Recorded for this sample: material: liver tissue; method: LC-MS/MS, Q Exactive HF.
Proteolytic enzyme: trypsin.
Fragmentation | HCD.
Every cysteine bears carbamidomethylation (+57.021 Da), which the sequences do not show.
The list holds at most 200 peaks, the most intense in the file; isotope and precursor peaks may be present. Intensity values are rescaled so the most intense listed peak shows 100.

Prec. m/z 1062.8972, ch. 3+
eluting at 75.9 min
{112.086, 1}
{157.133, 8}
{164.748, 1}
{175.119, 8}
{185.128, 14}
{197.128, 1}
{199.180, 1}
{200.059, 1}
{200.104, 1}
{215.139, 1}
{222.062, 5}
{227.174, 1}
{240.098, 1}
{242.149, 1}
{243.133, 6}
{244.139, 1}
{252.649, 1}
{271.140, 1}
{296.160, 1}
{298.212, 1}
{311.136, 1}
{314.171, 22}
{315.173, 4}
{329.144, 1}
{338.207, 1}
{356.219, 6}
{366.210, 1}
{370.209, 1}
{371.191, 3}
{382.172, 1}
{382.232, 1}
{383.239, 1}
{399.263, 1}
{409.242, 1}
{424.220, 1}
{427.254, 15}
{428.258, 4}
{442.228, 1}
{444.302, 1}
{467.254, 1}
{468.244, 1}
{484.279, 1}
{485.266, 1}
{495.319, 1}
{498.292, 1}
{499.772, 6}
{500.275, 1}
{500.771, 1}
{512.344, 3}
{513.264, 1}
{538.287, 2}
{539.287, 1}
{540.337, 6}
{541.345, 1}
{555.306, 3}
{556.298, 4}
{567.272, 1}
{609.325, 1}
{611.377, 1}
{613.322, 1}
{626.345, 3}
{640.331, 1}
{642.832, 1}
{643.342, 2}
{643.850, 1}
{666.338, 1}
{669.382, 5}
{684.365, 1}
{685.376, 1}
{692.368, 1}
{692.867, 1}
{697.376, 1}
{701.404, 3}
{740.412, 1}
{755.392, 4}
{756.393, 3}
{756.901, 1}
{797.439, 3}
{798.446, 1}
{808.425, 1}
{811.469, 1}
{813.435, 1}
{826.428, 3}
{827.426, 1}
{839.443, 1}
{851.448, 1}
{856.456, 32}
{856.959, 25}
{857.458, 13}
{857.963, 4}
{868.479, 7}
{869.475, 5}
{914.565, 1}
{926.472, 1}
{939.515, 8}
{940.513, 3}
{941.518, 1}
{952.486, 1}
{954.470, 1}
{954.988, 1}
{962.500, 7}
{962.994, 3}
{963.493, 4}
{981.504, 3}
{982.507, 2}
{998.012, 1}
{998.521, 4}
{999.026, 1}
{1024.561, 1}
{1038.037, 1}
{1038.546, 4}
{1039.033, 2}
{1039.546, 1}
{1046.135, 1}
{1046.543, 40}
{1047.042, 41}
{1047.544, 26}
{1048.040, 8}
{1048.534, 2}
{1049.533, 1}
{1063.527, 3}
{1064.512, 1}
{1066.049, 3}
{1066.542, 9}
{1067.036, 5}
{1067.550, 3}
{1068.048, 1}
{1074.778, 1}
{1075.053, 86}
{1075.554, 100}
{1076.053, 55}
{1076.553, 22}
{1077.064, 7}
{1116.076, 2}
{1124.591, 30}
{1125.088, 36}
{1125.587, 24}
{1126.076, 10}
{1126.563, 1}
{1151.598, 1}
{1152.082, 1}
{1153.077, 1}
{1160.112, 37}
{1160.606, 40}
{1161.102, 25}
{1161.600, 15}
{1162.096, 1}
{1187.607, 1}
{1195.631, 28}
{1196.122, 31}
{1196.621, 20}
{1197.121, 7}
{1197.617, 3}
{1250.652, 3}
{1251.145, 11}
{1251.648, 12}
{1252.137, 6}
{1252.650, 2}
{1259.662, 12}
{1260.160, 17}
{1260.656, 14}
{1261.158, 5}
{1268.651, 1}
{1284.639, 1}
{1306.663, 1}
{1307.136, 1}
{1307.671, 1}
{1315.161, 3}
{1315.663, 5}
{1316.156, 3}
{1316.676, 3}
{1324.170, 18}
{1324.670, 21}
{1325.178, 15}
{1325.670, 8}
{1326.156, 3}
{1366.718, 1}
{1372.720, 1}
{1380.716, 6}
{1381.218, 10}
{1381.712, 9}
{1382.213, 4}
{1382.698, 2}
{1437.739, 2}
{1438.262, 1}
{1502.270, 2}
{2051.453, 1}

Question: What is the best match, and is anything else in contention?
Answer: ALELLEQAAVGPAPDSLQVSAQPAEQELRR
Estimated confidence: 0.99
Other contenders: n/a

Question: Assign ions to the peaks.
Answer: 1075.554 y20++ iso1, 1075.053 y20++, 1076.053 y20++ iso2, 1047.042 y19++ iso1, 1160.606 y22++ iso1, 1046.543 y19++, 1160.112 y22++, 1125.088 y21++ iso1, 856.456 y15++, 1196.122 y23++ iso1, 1124.591 y21++, 1195.631 y23++, 1047.544 y19++ iso2, 1161.102 y22++ iso2, 856.959 y15++ iso1, 1125.587 y21++ iso2, 314.171 b3, 1076.553 y20++ iso3, 1324.670 y25++ iso1, 1196.621 y23++ iso2, 1324.170 y25++, 1260.160 y24++ iso1, 427.254 b4, 1325.178 y25++ iso2, 1161.600 y22++ iso3, 185.128 b2, 1260.656 y24++ iso2, 857.458 y15++ iso2, 1251.648 y24-NH3++ iso1, 1259.662 y24++, 1251.145 y24-NH3++, 1381.218 y26++ iso1, 1381.712 y26++ iso2, 1066.542 y20-NH3++, 157.133 a2, 1325.670 y25++ iso3, 175.119 y1, 939.515 b9, 1048.040 y19++ iso3, 962.500 y17++, 868.479 b8, 1197.121 y23++ iso3, 1380.716 y26++, 356.219 internal LEL, 499.772 y8++, 243.133 internal LE, 540.337 b5, 1067.036 y20-NH3++ iso1, 1315.663 y25-H2O++ iso1, 869.475 b8 iso1, 1261.158 y24++ iso3, 669.382 b6, 998.521 y8, 428.258 b4 iso1, 1382.213 y26++ iso3, 315.173 b3 iso1, 857.963 y15++ iso3, 963.493 y17++ iso2, 962.994 y17++ iso1, 1315.161 y25-H2O++, 371.191 internal LEQ, 512.344 a5, 940.513 b9 iso1, 1066.049 y20-H2O++, 981.504 y8-NH3, 1316.156 y25-H2O++ iso2, 1250.652 y24-H2O++, 797.439 b7, 701.404 y5, 982.507 y8-NH3 iso1, 1116.076 y21-NH3++, 500.275 y8++ iso1, 642.832 y11++, 444.302 y3, 851.448 b8-NH3, 998.012 y18++, 215.139 internal LE-CO, 798.446 b7 iso1, 311.136 internal EQA-H2O, 399.263 a4, 271.140 internal QAA, 640.331 internal PDSLQV, 338.207 internal LEL-H2O, 227.174 internal LL, 1038.037 y19-NH3++, 541.345 b5 iso1, 692.368 y12++, 692.867 y12++ iso1, 200.104 internal QA, 329.144 internal EQA, 941.518 b9 iso2, 1151.598 y22-NH3++, 296.160 b3-H2O, 1366.718 y12-NH3, 442.228 internal LEQA, 370.209 internal QAAV, 484.279 internal LLEQ, 244.139 internal LE iso1, 199.180 internal LL-CO, 242.149 internal LQ, 409.242 b4-H2O, 112.086 Imm-R-NH3

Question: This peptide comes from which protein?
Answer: Rab-interacting lysosomal protein (RILP, Q96NA2), residues 61 to 90.

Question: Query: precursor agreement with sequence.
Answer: The deviation from the calculated m/z of 1062.8966 is +0.5 ppm.

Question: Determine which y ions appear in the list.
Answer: y1, y3, y5, y8, y11, y12, y15, y17, y18, y19, y20, y21, y22, y23, y24, y25 and y26.

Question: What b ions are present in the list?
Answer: b2, b3, b4, b5, b6, b7, b8 and b9.